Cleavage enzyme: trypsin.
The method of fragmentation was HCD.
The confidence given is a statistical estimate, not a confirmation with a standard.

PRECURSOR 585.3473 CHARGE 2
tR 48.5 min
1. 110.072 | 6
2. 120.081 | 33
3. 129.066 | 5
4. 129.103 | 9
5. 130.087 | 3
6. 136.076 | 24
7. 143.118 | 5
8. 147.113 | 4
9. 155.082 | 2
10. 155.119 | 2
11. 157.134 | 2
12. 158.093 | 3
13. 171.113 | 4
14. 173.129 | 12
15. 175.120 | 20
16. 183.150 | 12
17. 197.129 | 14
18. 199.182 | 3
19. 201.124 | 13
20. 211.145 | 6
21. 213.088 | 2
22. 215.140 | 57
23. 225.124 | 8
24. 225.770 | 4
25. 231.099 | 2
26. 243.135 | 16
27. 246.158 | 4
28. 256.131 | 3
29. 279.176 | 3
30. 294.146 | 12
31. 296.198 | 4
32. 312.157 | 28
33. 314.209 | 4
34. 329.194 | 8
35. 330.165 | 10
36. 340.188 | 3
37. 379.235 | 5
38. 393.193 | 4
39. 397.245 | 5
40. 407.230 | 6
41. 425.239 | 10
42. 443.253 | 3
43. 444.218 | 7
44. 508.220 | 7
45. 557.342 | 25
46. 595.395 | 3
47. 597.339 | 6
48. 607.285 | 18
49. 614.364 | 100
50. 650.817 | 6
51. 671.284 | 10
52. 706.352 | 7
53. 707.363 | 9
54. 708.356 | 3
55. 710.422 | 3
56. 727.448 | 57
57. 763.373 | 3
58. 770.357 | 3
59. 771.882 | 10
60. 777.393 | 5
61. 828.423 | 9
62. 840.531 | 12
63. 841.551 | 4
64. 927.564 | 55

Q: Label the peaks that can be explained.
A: 143.118 (int(LG-CO)), 155.082 (int(GP)), 158.093 (y1-NH3), 171.113 (int(LG)), 173.129 (int(IS-CO)), 175.120 (y1), 201.124 (int(IS)), 215.140 (a2), 225.124 (b2-H2O), 243.135 (b2), 246.158 (y2), 256.131 (int(GPT)), 279.176 (y5++), 296.198 (int(ISL-H2O)), 312.157 (b3-H2O), 314.209 (int(ISL)), 330.165 (b3), 425.239 (b4-H2O), 443.253 (b4), 557.342 (y5), 597.339 (y6-NH3), 614.364 (y6), 727.448 (y7), 840.531 (y8), 927.564 (y9)

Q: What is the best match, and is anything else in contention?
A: {"EISLLGPTIAR": "99%"}

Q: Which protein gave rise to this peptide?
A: Enhancer of mRNA-decapping protein 4 WD40 repeat region domain-containing protein (CFC21_102266, A0A9R1M510), residues 985 to 995 (not unique: other genes encoding it, 4).

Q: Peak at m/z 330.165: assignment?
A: Peak m/z 330.165 -> b3: the first 3 residues (EIS), charge 1+.